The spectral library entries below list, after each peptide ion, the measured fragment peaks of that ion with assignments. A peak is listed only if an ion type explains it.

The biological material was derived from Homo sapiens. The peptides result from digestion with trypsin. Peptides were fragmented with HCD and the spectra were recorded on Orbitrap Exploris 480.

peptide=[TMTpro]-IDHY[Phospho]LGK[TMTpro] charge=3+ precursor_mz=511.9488
(110.07; 100) "H immonium"
(136.08; 4) "Y immonium"
(216.04; 35) "Y(ph) immonium"
(305.21; 8) "cleaved tag"
(335.70; 58) "b_3++"
(390.30; 5) "a_1+"
(418.30; 12) "b_1+"
(448.21; 4) "b_4-H2O++"
(451.32; 13) "y_1+"
(457.21; 48) "b_4++"
(501.26; 6) "y_5++"
(505.95; 10) "parent-H2O+++"
(508.34; 56) "y_2+"
(513.75; 6) "b_5++"
(533.33; 77) "b_2+"
(558.78; 7) "y_6++"
(621.43; 28) "y_3+"
(670.38; 24) "b_3+"
(864.45; 14) "y_4+"
(1026.50; 6) "b_5+"
Certainty: 0.99

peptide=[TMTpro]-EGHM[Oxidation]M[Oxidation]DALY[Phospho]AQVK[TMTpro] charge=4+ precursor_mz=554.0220
(101.07; 19) "Q immonium"
(102.05; 5) "E immonium"
(110.07; 7) "H immonium"
(136.08; 9) "Y immonium"
(216.04; 92) "Y(ph) immonium"
(305.21; 9) "cleaved tag"
(388.19; 10) "b_4++"
(428.16; 4) "internal ALY[Phospho]"
(451.32; 100) "y_1+"
(452.70; 3) "b_5-H2O++"
(461.71; 8) "b_5++"
(510.22; 3) "b_6-H2O++"
(519.22; 64) "b_6++"
(550.39; 34) "y_2+"
(602.28; 6) "b_8-H2O++"
(611.28; 71) "b_8++"
(628.34; 9) "b_3+"
(661.42; 16) "y_3-NH3+"
(732.46; 5) "y_4-NH3+"
(732.80; 54) "b_9++"
(768.31; 5) "b_10++"
(973.44; 4) "b_6-CH4SO+"
(1044.47; 3) "b_7-CH4SO+"
Certainty: 0.99